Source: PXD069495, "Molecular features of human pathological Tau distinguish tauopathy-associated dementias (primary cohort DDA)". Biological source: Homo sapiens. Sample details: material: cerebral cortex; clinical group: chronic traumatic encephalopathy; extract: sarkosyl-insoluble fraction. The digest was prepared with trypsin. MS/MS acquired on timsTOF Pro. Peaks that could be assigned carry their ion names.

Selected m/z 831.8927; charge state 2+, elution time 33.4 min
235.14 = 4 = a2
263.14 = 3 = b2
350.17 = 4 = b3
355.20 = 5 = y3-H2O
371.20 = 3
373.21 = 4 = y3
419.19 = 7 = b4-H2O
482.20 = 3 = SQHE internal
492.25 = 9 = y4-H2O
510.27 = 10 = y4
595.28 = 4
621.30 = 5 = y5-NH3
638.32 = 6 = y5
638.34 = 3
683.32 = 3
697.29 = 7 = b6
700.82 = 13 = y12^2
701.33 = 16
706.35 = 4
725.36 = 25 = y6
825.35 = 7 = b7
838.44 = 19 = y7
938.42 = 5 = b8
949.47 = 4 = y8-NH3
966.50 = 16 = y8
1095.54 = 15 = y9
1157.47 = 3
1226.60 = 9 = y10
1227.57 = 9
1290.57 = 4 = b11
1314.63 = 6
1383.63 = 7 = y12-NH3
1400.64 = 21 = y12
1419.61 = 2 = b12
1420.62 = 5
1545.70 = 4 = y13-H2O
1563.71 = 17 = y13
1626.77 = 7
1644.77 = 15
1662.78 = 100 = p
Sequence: VYSSMEQLSQHEPK [firm]
Theoretical neutral mass: 1661.7719 Da
Precursor error: -0.6 ppm
Matched intensity: 81%
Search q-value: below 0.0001
Source protein: Microtubule-associated serine/threonine-protein kinase 1 (MAST1, Q9Y2H9)
Precursor neutral mass: 1661.771 Da
Order taken from the database: P13-K14